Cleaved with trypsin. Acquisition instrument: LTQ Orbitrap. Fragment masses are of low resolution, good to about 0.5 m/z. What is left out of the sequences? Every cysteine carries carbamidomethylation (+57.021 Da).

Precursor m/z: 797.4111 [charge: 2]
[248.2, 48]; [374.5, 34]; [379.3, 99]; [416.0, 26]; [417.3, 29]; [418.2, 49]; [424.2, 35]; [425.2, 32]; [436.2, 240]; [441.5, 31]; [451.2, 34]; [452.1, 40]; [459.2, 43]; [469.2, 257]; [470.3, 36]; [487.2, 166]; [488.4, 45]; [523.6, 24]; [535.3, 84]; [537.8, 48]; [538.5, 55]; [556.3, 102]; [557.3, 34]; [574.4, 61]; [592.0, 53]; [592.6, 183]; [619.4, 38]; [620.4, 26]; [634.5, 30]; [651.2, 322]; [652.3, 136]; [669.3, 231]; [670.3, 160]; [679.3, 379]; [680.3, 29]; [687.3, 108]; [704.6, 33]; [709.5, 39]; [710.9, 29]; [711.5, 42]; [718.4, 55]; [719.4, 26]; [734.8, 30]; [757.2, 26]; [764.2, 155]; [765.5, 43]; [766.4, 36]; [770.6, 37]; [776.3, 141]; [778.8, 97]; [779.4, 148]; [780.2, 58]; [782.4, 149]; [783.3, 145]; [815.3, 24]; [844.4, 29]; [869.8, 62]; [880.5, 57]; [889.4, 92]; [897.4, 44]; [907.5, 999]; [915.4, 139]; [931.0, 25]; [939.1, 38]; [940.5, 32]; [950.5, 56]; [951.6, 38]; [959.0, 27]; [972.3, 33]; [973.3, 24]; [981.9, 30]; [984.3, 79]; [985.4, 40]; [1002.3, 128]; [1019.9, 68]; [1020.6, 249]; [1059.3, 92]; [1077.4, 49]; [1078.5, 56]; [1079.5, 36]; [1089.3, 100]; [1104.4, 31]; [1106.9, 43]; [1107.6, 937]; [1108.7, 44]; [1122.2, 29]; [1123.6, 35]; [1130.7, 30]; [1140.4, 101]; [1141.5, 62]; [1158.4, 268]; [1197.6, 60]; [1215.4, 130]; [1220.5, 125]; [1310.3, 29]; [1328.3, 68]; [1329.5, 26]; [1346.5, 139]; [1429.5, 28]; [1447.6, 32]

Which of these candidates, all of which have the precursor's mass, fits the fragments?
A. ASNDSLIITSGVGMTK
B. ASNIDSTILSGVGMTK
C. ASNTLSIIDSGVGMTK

Which one? C, ASNTLSIIDSGVGMTK. Tally of matched b and y ions: 15 for A, 14 for B and 22 for C.

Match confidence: 99%
Explained peaks: {"y2 +TK": 248.2, "y3 +M": 379.3, "y4 +G": 436.2, "y5 +V": 535.3, "y7 +SG": 679.3, "y9 +ID": 907.5, "y10 +I": 1020.6, "y11 +S": 1107.6, "y12 +L": 1220.5, "b5": 487.2, "b7 +SI": 687.3, "b9 +ID": 915.4, "b10 +S": 1002.3, "b11 +G": 1059.3, "b12 +V": 1158.4, "b13 +G": 1215.4, "b14 +M": 1346.5, "b15 +T": 1447.6, "y4-H2O": 418.2, "y8-H2O": 776.3, "y9-H2O": 889.4, "b5-H2O": 469.2, "b6-H2O": 556.3, "b7-H2O": 669.3, "b8-H2O": 782.4, "b9-H2O": 897.4, "b12-H2O": 1140.4, "b13-H2O": 1197.6, "a5": 459.2, "y7 isotope": 680.3, "y11 isotope": 1108.7}